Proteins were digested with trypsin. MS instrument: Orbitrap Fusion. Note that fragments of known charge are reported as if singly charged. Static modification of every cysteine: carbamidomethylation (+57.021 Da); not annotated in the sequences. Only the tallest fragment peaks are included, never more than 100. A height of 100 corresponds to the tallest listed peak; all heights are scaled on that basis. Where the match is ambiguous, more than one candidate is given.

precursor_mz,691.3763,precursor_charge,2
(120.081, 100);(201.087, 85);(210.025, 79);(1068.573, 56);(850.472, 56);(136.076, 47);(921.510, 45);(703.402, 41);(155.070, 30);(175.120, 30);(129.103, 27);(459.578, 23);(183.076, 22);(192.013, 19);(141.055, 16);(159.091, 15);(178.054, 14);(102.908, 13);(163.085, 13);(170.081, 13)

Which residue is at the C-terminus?
R, that is, arginine.

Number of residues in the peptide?
12 residues.

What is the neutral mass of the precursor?
The calculation (m/z − 1.00728) × 2 returns 1380.738 Da.

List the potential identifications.
EALFAFTQTVVR
Probability correct: 99%

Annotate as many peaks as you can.
  175.120 y1
  703.402 y6
  850.472 y7
  921.510 y8
  1068.573 y9
  201.087 b2
  183.076 b2-H2O
  120.081 Imm-F

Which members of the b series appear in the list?
b2.

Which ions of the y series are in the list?
y1, y6, y7, y8 and y9.

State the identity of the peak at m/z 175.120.
The ion y1 gives the peak at m/z 175.120; it corresponds to the last residue (R), charge 1+.

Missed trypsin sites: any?
Zero.